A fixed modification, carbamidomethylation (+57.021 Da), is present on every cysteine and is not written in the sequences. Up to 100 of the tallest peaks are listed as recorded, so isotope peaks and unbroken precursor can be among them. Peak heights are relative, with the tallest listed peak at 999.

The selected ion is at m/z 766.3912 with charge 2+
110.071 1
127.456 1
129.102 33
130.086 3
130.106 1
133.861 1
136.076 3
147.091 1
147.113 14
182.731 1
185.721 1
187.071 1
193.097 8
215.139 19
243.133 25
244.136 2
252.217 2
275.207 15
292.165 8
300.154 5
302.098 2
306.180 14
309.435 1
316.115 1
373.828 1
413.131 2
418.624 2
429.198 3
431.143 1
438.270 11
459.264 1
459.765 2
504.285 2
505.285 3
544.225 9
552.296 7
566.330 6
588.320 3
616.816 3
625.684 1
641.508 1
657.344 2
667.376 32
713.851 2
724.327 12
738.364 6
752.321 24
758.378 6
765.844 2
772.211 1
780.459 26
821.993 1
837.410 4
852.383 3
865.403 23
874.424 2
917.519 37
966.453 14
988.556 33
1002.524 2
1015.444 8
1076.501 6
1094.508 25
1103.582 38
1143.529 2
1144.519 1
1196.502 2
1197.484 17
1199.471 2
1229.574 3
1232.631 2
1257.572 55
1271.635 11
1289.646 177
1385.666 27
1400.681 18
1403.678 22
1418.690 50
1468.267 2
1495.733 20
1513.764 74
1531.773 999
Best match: LEGEDAHLTQYKK 99%
Elemental formula: C67H106N18O23
Calculated mass: 1530.7678 Da
Precursor mass error: +0.0 ppm
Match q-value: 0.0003
Protein match: Keratin, type I cytoskeletal 17 (KRT17, Q04695)
Protein's organism: Homo sapiens
Cleavage: one end was not made by the enzyme
Residues whose order the peaks leave open: none
Peak labels:
  147.113 y1
  275.207 y2
  438.270 y3
  566.330 y4
  667.376 y5
  780.459 y6
  917.519 y7
  459.264 y7++
  988.556 y8
  1103.582 y9
  552.296 y9++
  1232.631 y10
  616.816 y10++
  1289.646 y11
  1418.690 y12
  243.133 b2
  300.154 b3
  429.198 b4
  544.225 b5
  752.321 b7
  865.403 b8
  966.453 b9
  1094.508 b10
  1257.572 b11
  1385.666 b12
  129.102 y1-H2O
  130.086 y1-NH3
  1271.635 y11-H2O
  1400.681 y12-H2O
  1076.501 b10-H2O
  215.139 a2
  724.327 a7
  837.410 a8
  1229.574 a11
  1531.773 prec
  302.098 int(GED)
  316.115 int(EGE)
  431.143 int(EGED)
  110.071 imm. H
  136.076 imm. Y
  130.106 y1-H2O iso1
  244.136 b2 iso1
  459.765 y7++ iso1

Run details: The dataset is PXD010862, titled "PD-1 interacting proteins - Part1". The sample originates from Mus musculus. The digesting enzyme was trypsin. These spectra were measured on Orbitrap Fusion Lumos. The peak lists were processed by MaxQuant, which moves fragments of known charge to their 1+ m/z.